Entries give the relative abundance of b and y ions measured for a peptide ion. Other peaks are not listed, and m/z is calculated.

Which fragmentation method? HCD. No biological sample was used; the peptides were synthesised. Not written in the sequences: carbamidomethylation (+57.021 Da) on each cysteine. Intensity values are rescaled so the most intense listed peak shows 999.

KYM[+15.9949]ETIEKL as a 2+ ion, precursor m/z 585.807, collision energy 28
132.102	86	y1
260.197	517	y2
292.166	69	b2
389.239	155	y3
439.201	69	b3
502.324	34	y4
520.260	69	b8++
521.760	52	y8++
568.244	52	b4
603.371	69	y5
669.291	138	b5
732.414	69	y6
782.375	482	b6
879.449	172	y7
911.418	999	b7
1039.513	86	b8
1042.513	276	y8

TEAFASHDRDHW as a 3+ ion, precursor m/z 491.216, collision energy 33
205.097	190	y1
231.098	919	b2
302.135	180	b3
342.156	160	y2
364.659	80	y5++
433.189	310	y6++
457.183	30	y3
476.705	440	y7++
512.223	529	y8++
520.240	20	b5
565.747	20	b10++
585.757	500	y9++
613.284	220	y4
621.276	999	y10++
685.797	180	y11++
728.311	579	y5
865.370	220	y6
952.402	220	y7
1023.439	170	y8

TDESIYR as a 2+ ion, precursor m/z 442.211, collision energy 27
175.119	150	y1
217.082	529	b2
338.182	200	y2
346.124	60	b3
433.157	10	b4
451.266	160	y3
538.298	619	y4
667.341	999	y5
782.368	410	y6

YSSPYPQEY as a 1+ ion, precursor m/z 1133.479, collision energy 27
338.135	10	b3
435.187	20	b4
439.182	30	y3
536.235	999	y4
598.251	30	b5
699.298	50	y5
796.351	180	y6
823.362	20	b7
883.383	60	y7
952.405	20	b8

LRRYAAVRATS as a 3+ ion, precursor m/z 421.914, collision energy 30
106.050	612	y1
207.098	163	y2
213.650	612	b3++
330.701	92	b5++
366.219	398	b6++
415.753	316	b7++
426.294	92	b3
434.236	285	y4
497.775	408	y9++
533.304	673	y5
604.341	999	y6
675.378	408	y7
838.442	245	y8

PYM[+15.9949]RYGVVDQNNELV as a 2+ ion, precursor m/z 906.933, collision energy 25
118.086	10	y1
231.170	70	y2
261.123	40	b2
360.213	20	y3
408.159	50	b3
474.256	20	y4
549.258	10	b9++
564.260	50	b4
588.299	20	y5
613.287	30	b10++
670.309	90	b11++
716.357	50	y6
727.323	260	b5
776.875	20	y13++
784.345	50	b6
791.851	999	b13++
831.384	80	y7
848.393	490	b14++
858.406	10	y14++
883.413	180	b7
930.453	40	y8
982.482	280	b8
1086.543	20	y10
1097.508	150	b9
1225.567	60	b10
1339.610	50	b11
1405.707	10	y12
1453.653	20	b12
1552.742	10	y13
1582.695	20	b13